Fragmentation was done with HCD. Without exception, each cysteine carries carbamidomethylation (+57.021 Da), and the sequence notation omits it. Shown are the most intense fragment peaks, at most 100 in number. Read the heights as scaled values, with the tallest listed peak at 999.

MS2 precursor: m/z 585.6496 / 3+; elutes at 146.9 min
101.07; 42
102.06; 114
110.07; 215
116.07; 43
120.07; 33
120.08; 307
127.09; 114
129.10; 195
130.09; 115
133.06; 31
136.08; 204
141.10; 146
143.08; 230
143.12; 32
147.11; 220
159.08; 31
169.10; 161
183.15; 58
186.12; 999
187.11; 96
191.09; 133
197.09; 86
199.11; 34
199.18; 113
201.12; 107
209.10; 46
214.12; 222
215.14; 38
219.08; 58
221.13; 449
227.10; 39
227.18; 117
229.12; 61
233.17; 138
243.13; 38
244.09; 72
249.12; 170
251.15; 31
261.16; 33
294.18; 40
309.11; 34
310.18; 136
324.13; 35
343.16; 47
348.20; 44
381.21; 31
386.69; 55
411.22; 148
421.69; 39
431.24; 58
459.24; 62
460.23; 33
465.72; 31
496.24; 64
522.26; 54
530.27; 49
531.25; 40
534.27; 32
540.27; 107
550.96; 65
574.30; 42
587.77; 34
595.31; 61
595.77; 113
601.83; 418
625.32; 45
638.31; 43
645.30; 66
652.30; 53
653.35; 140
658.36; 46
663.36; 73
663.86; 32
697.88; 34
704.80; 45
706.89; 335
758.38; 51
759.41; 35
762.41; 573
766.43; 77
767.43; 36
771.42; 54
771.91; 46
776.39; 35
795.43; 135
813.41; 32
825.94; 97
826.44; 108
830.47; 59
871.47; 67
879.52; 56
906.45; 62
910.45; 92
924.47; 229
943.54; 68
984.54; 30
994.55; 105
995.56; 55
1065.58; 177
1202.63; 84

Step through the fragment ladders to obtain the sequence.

The precursor at m/z 585.6496, charge 3+, has a neutral mass of 1753.927 Da.

Take water plus a proton (19.018) as the start and read the y series from the C-terminus:
y1 147.11: +128.09 = K
y2 310.18: +163.07 = Y
y3 411.22: +101.04 = T
y4 540.27: +129.05 = E
y5 653.35: +113.08 = L/I
y6 766.43: +113.08 = L/I
y7 879.52: +113.09 = L/I
y8 994.55: +115.03 = D
y9 1065.58: +71.03 = A
y10 1202.63: +137.05 = H
Gap from the last y ion to MH+: 552.30 = an unresolved gap

b ions in order from the N-terminus, measured from a proton (1.007):
b2 214.12: +213.11 = maybe G + R, or N + V; order not shown
b3 343.16: +129.04 = E

The complement of y 1202.63 lies 210.15 from b 343.16: maybe L/I + P; order not shown

From these steps alone: <213.11>E<210.15>HADLLLETYK. Leu and Ile weigh the same, so both are written L.

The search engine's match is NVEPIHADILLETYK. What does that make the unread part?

213.11: NV, 213.111 by calculation
210.15: PI, 210.137 by calculation
Calculated mass 1753.925 Da; observed 1753.927 Da.

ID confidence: confident
Fragment ions:
102.06 → imm. E
110.07 → imm. H
129.10 → y1-H2O
130.09 → y1-NH3
136.08 → imm. Y
147.11 → y1
186.12 → a2
197.09 → b2-NH3
199.11 → EP-CO internal
199.18 → IL-CO internal
201.12 → VE-CO internal
209.10 → HA internal
214.12 → b2
215.14 → LE-CO internal
227.10 → EP internal
227.18 → IL internal
229.12 → VE internal
243.13 → LE internal
251.15 → IH internal
310.18 → y2
324.13 → HAD internal
343.16 → b3
348.20 → PIH internal
411.22 → y3
534.27 → PIHAD internal
540.27 → y4
601.83 → y10++
653.35 → y5
658.36 → y11++
663.86 → b12-H2O++
697.88 → y12-H2O++
706.89 → y12++
762.41 → y13-H2O++
766.43 → y6
771.42 → y13++
879.52 → y7
994.55 → y8
1065.58 → y9
1202.63 → y10